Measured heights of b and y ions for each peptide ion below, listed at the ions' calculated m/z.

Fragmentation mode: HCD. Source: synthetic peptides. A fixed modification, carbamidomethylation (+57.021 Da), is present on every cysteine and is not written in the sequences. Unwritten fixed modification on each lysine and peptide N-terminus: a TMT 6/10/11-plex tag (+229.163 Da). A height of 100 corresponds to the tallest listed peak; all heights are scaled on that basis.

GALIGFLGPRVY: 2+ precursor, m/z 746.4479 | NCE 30
182.0812 5 y1
281.1496 7 y2
287.1917 22 b1
358.2288 56 b2
471.3128 87 b3
534.3035 14 y4
584.3969 68 b4
591.3250 25 y5
606.3767 100 b10 2+
641.4184 34 b5
655.9109 38 b11 2+
704.4090 14 y6
788.4868 72 b6
851.4774 8 y7
901.5709 61 b7
908.4988 55 y8
958.5923 40 b8
1021.5829 29 y9
1134.6670 21 y10
1205.7041 13 y11

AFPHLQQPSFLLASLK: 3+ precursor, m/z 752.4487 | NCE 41
301.2073 19 b1
341.6974 84 b4 2+
376.2757 44 y1
398.2394 22 b5 2+
448.2757 100 b2
462.2687 37 b6 2+
489.3598 19 y2
526.2980 32 b7 2+
545.3285 25 b3
574.8243 2 b8 2+
576.3918 38 y3
618.3403 4 b9 2+
647.4290 45 y4
682.3874 51 b4
691.8746 1 b10 2+
760.5130 26 y5
795.4715 17 b5
873.5970 11 y6
923.5300 12 b6
940.5352 3 b15 2+
1020.6655 4 y7
1051.5886 7 b7
1107.6975 4 y8
1204.7502 11 y9

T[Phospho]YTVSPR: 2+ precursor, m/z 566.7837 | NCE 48
175.1190 100 y1
272.1717 67 y2
359.2037 29 y3
411.1842 10 b1
458.2722 32 y4
559.3198 50 y5
722.3832 17 y6

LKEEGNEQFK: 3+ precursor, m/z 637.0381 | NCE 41
343.2543 33 b1
350.7597 17 b2 2+
376.2757 100 y1
415.2810 30 b3 2+
479.8023 31 b4 2+
508.3130 19 b5 2+
523.3442 53 y2
565.3345 50 b6 2+
629.8558 46 b7 2+
651.4027 32 y3
693.8851 41 b8 2+
700.5121 7 b2
780.4453 18 y4
783.9301 8 y9 2+
829.5547 7 b3
894.4882 11 y5
951.5097 26 y6
958.5974 9 b4
1015.6188 6 b5
1080.5522 15 y7
1129.6617 13 b6
1209.5948 16 y8
1258.7043 14 b7
1386.7629 7 b8

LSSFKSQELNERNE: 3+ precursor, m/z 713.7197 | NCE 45
148.0604 21 y1
262.1034 21 y2
343.2543 97 b1
418.2045 96 y3
430.2863 57 b2
511.3260 54 b5 2+
517.3184 58 b3
547.2471 24 y4
554.8420 38 b6 2+
618.8713 62 b7 2+
661.2900 20 y5
664.3867 28 b4
683.3926 100 b8 2+
739.9346 9 b9 2+
774.3741 54 y6
796.9561 21 b10 2+
898.9525 9 y13 2+
903.4166 13 y7
1031.4752 10 y8
1118.5072 29 y9

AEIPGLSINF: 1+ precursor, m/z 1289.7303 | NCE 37
280.1292 2 y2
301.2073 12 b1
430.2499 100 b2
543.3340 34 b3
640.3867 3 b4
697.4082 10 b5
747.4036 3 y7
810.4922 5 b6
897.5243 5 b7

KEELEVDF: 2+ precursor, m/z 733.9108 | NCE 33
166.0863 4 y1
281.1132 7 y2
479.8023 18 b4 2+
544.3236 100 b5 2+
587.4281 2 b1
593.8578 26 b6 2+
651.3713 71 b7 2+
716.4707 1 b2
845.5133 3 b3
958.5974 2 b4
1087.6399 5 b5

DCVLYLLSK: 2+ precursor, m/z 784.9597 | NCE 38
345.1971 72 b1
376.2757 46 y1
463.3078 81 y2
505.2278 70 b2
576.3918 64 y3
604.2962 77 b3
689.4759 48 y4
717.3802 100 b4
852.5392 54 y5
880.4436 91 b5
965.6233 32 y6
993.5276 59 b6
1064.6917 9 y7
1106.6117 24 b7
1193.6438 6 b8
1224.7223 14 y8